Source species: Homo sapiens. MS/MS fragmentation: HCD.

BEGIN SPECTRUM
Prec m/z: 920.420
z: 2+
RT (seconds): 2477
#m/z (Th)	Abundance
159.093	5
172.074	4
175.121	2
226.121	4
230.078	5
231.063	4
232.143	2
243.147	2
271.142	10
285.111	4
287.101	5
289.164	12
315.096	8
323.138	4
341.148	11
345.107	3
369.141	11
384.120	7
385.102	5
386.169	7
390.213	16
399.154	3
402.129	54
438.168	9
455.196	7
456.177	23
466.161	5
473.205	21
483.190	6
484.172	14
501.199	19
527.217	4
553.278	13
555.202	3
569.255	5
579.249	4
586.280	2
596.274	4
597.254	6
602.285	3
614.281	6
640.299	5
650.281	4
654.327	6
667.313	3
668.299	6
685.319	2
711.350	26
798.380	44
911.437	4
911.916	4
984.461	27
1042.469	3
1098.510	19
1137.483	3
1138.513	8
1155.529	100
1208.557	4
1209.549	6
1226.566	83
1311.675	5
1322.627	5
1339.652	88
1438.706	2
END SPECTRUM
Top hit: DDNGVLAGNWSGTYTGGR 99%
Theoretical neutral mass: 1838.8184 Da
Bonds covered: 16 of 17
Species: Homo sapiens
Observed mass: 1838.825 Da
Order not fixed by the main ion series: none
Peak annotations:
159.093	immonium W
172.074	internal NG
175.121	y1+
230.078	internal DN
231.063	b2+
232.143	y2+
271.142	internal NGV
287.101	internal DNG
289.164	y3+
345.107	b3+
384.120	b4-H2O+
385.102	b4-NH3+
386.169	internal DNGV
390.213	y4+
402.129	b4+
473.205	a5+
483.190	b5-H2O+
484.172	b5-NH3+
501.199	b5+
553.278	y5+
596.274	b6-H2O+
597.254	b6-NH3+
614.281	b6+
654.327	y6+
667.313	b7-H2O+
668.299	b7-NH3+
685.319	b7+
711.350	y7+
798.380	y8+
911.916	prec-NH3++
984.461	y9+
1042.469	b10+
1098.510	y10+
1155.529	y11+
1208.557	y12-H2O+
1209.549	y12-NH3+
1226.566	y12+
1322.627	y13-NH3+
1339.652	y13+